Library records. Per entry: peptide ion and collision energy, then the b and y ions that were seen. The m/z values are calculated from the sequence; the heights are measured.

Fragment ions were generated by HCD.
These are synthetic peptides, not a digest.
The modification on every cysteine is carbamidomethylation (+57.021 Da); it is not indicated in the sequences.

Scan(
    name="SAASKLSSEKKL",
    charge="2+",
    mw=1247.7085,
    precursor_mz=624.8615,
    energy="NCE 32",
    msms=[(159.076,44,"b2"),(230.114,24,"b3"),(260.197,66,"y2"),(317.146,19,"b4"),(388.292,25,"y3"),(445.241,7,"b5"),(466.792,10,"y8++"),(510.308,11,"y9++"),(545.827,39,"y10++"),(558.325,34,"b6"),(559.314,100,"b11++"),(581.346,6,"y11++"),(604.366,11,"y5"),(645.357,23,"b7"),(691.398,34,"y6"),(804.483,42,"y7"),(861.431,26,"b9"),(932.578,20,"y8"),(989.526,51,"b10"),(1019.610,23,"y9"),(1090.647,18,"y10")]
)

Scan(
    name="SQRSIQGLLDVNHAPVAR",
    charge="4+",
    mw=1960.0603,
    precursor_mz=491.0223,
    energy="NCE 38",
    msms=[(175.119,54,"y1"),(216.098,11,"b2"),(230.119,5,"b4++"),(246.156,7,"y2"),(325.690,21,"y6++"),(345.224,4,"y3"),(372.199,20,"b3"),(382.712,18,"y7++"),(432.246,21,"y8++"),(442.277,100,"y4"),(459.231,36,"b4"),(489.759,34,"y9++"),(513.314,79,"y5"),(546.301,33,"y10++"),(572.315,34,"b5"),(602.844,5,"y11++"),(631.354,23,"y12++"),(650.373,43,"y6"),(700.374,9,"b6"),(757.395,33,"b7"),(764.416,36,"y7"),(863.485,14,"y8"),(870.479,6,"b8"),(978.512,19,"y9"),(1091.596,8,"y10")]
)

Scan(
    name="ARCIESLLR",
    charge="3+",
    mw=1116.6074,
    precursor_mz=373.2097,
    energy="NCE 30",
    msms=[(175.119,34,"y1"),(194.592,6,"b3++"),(201.147,1,"y3++"),(228.146,23,"b2"),(288.203,41,"y2"),(388.176,58,"b3"),(401.287,21,"y3"),(488.319,100,"y4"),(501.260,36,"b4"),(523.792,2,"y8++"),(617.362,24,"y5"),(630.303,10,"b5"),(717.335,6,"b6")]
)

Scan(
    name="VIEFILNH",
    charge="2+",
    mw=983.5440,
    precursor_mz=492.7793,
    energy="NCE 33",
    msms=[(156.077,100,"y1"),(213.160,64,"b2"),(270.120,94,"y2"),(342.202,18,"b3"),(383.204,57,"y3"),(489.271,5,"b4"),(496.288,30,"y4"),(643.356,44,"y5"),(772.399,63,"y6"),(885.483,7,"y7")]
)

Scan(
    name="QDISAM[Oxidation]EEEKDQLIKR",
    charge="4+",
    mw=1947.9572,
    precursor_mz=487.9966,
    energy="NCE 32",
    msms=[(175.119,58,"y1"),(208.653,5,"y3++"),(244.093,16,"b2"),(265.195,5,"y4++"),(303.214,32,"y2"),(329.224,19,"y5++"),(357.177,10,"b3"),(386.737,5,"y6++"),(416.298,55,"y3"),(450.785,16,"y7++"),(478.913,58,"y11+++"),(502.592,46,"y12+++"),(515.306,35,"y8++"),(529.382,24,"y4"),(531.603,82,"y13+++"),(569.298,7,"y14+++"),(579.828,43,"y9++"),(644.349,100,"y10++"),(657.441,14,"y5"),(717.867,66,"y11++"),(753.385,21,"y12++"),(772.468,24,"y6"),(796.901,43,"y13++"),(900.562,13,"y7"),(1029.605,7,"y8")]
)

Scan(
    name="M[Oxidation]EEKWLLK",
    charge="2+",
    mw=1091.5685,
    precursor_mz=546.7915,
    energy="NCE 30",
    msms=[(147.113,100,"y1"),(260.197,64,"y2"),(277.085,24,"b2"),(360.655,3,"b5++"),(373.281,20,"y3"),(406.128,25,"b3"),(408.753,5,"y6++"),(417.197,7,"b6++"),(534.223,11,"b4"),(559.360,24,"y4"),(687.455,25,"y5"),(720.302,18,"b5"),(816.498,38,"y6"),(833.386,47,"b6"),(945.540,6,"y7"),(946.470,31,"b7")]
)

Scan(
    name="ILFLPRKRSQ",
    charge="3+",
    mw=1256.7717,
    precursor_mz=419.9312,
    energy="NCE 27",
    msms=[(227.175,5,"b2"),(386.233,2,"y6++"),(442.775,4,"y7++"),(516.309,100,"y8++"),(572.851,58,"y9++")]
)

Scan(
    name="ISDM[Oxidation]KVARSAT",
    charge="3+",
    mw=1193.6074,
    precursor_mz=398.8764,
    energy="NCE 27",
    msms=[(120.066,24,"y1"),(191.103,5,"y2"),(201.123,17,"b2"),(278.135,3,"y3"),(316.150,10,"b3"),(366.722,6,"y7++"),(434.236,13,"y4"),(440.239,57,"y8++"),(459.247,6,"b8++"),(497.753,19,"y9++"),(505.273,94,"y5"),(541.269,100,"y10++"),(604.341,68,"y6"),(732.436,24,"y7")]
)

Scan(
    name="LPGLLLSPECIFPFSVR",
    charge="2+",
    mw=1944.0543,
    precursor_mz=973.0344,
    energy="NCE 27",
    msms=[(175.119,4,"y1"),(211.144,5,"b2"),(268.166,35,"b3"),(274.187,3,"y2"),(361.219,3,"y3"),(381.250,56,"b4"),(494.334,56,"b5"),(508.288,2,"y4"),(605.341,27,"y5"),(607.418,26,"b6"),(626.313,7,"y10++"),(669.829,4,"y11++"),(694.450,19,"b7"),(726.371,1,"y12++"),(752.409,12,"y6"),(782.913,2,"y13++"),(865.493,2,"y7"),(916.492,25,"y16++"),(920.545,3,"b9"),(1025.524,8,"y8"),(1080.576,2,"b10"),(1154.566,3,"y9"),(1193.660,3,"b11"),(1251.619,100,"y10"),(1338.651,92,"y11"),(1451.735,48,"y12"),(1564.819,22,"y13"),(1584.849,1,"b14"),(1734.925,6,"y15")]
)

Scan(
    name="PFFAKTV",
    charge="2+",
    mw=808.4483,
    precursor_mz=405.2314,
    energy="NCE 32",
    msms=[(118.086,62,"y1"),(219.134,46,"y2"),(245.128,100,"b2"),(346.692,13,"b6++"),(347.229,50,"y3"),(392.197,54,"b3"),(418.266,34,"y4"),(463.234,23,"b4"),(565.334,47,"y5"),(692.377,10,"b6")]
)